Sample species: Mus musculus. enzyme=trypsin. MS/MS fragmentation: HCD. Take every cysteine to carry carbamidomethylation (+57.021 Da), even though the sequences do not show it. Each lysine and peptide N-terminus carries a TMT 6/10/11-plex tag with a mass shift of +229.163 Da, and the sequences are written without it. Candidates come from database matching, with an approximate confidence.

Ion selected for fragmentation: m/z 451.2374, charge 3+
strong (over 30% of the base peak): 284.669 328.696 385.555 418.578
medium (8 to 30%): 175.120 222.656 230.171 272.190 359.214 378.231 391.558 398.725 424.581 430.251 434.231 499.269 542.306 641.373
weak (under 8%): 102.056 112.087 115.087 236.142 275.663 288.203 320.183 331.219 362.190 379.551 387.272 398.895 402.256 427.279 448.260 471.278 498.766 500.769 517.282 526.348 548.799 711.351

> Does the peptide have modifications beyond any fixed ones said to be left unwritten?
Yes; phosphorylation on S3.

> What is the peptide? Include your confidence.
EAS(+79.97)PDRIRV - 99%

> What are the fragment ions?
E immonium 102.06 | R-NH3 immonium 112.09 | tag ion 230.17 | y4²⁺ 272.19 | a1 331.22 | b1 359.21 | y6²⁺ 378.23 | y3 387.27 | a2 402.26 | parent-H3PO4³⁺ 418.58 | b2 430.25 | b6-H3PO4²⁺ 434.23 | y8-H3PO4²⁺ 448.26 | b3-H3PO4 499.27 | y4-NH3 526.35 | y5-NH3 641.37 | b5-H3PO4 711.35

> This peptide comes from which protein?
N-acetylglucosamine-1-phosphotransferase subunits alpha/beta (Gnptab, Q69ZN6), residues 1227 to 1235.